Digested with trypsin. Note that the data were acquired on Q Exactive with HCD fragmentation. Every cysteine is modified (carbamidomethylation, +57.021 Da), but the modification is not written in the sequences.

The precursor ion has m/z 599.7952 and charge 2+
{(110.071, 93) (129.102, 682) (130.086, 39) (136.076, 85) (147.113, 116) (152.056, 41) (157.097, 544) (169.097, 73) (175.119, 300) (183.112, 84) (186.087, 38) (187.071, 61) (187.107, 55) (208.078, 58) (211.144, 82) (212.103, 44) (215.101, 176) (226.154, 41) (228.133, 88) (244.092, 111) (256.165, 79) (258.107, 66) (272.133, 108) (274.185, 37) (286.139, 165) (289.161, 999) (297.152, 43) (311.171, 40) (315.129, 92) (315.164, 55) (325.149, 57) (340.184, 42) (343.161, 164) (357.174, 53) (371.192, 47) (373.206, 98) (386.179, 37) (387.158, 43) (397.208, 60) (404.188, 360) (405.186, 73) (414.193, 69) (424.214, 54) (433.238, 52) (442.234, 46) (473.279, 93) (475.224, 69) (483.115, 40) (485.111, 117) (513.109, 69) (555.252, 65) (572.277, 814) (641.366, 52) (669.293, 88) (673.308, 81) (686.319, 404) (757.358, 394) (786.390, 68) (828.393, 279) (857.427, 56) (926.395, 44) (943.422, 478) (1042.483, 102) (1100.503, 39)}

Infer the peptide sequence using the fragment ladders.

Precursor m/z = 599.7952, charge = 2+, neutral mass = 1197.576 Da.

Take water plus a proton (19.018) as the start and read the y series from the C-terminus:
y1 175.119: +156.101 = R
y2 289.161: +114.042 = N
y3 404.188: +115.027 = perhaps D
y4 475.224: +71.036 = A
y5 572.277: +97.053 = P
y6 686.319: +114.042 = N
y7 757.358: +71.039 = A
y8 828.393: +71.035 = A
y9 943.422: +115.029 = D
y10 1042.483: +99.061 = V
Whole peptide (MH+) minus the last y ion: 156.10 = possibly R, or G + V (order not shown)

With a proton (1.007) as the starting point, the b ladder from the N-terminus reads:
b? 157.097: +156.090 = possibly R, or G + V (order not shown)
b? 256.165: +99.068 = V
b? 371.192: +115.027 = D
b? 442.234: +71.042 = A

Putting the steps together: <156.090>VDAANPA<115.027>NR. This is not a full sequence.

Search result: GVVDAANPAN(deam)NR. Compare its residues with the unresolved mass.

GV weighs 156.090, for the gap of 156.090.
N(deam) weighs 115.027, for the gap of 115.027.
Peptide mass: 1197.574 Da (calculated).

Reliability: 98%
What each peak is: 289.161 (y2), 572.277 (y5), 129.102 (a2), 157.097 (b2), 943.422 (y9), 686.319 (y6), 757.358 (y7), 404.188 (y3), 175.119 (y1), 828.393 (y8), 215.101 (VD internal), 286.139 (VDA internal), 272.133 (y2-NH3), 1042.483 (y10), 669.293 (y6-NH3), 256.165 (b3), 169.097 (PA internal), 475.224 (y4), 258.107 (DAA internal), 555.252 (y5-NH3), 187.071 (DA internal), 187.107 (VD-CO internal), 424.214 (b5-H2O), 357.174 (VDAA internal), 371.192 (b4), 442.234 (b5), 212.103 (NP internal), 926.395 (y9-NH3), 387.158 (y3-NH3), 186.087 (AN internal), 386.179 (y3-H2O)